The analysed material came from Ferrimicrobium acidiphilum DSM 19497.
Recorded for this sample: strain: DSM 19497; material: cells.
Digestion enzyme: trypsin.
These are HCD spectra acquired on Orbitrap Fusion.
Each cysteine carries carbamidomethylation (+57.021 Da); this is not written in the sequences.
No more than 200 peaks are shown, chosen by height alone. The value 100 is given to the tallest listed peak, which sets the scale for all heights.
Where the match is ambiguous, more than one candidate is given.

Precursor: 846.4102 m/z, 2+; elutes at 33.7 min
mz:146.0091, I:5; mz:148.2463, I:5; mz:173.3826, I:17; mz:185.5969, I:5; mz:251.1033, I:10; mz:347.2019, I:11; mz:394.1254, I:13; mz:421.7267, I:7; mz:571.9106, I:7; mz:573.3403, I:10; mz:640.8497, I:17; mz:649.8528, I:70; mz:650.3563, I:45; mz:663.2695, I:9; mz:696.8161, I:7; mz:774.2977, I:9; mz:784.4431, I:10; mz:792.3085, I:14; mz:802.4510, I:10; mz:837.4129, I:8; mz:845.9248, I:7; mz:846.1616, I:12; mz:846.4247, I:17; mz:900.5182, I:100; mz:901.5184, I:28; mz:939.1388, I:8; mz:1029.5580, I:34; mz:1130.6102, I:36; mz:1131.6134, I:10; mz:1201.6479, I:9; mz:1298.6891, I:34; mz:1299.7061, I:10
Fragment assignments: 251.1033 [a(2)], 347.2019 [y(3)], 394.1254 [b(3)], 640.8497 [y(12)-H2O++], 649.8528 [y(12)++], 650.3563 [y(12)++ isotope], 663.2695 [b(6)], 774.2977 [b(7)-H2O], 792.3085 [b(7)], 837.4129 [prec-H2O++], 900.5182 [y(8)], 901.5184 [y(8) isotope], 1029.5580 [y(9)], 1130.6102 [y(10)], 1131.6134 [y(10) isotope], 1201.6479 [y(11)], 1298.6891 [y(12)]
ID: DYDPATEPTELIATR
ID confidence: fairly confident, 90%
Elemental formula: C73H114N18O28; Monoisotopic mass: 1690.8050 Da; Share of listed intensity explained: 77%; Backbone bonds with an ion: 6 of 14; Residues the ladder does not order: D1-D3, P8-I12, A13-R15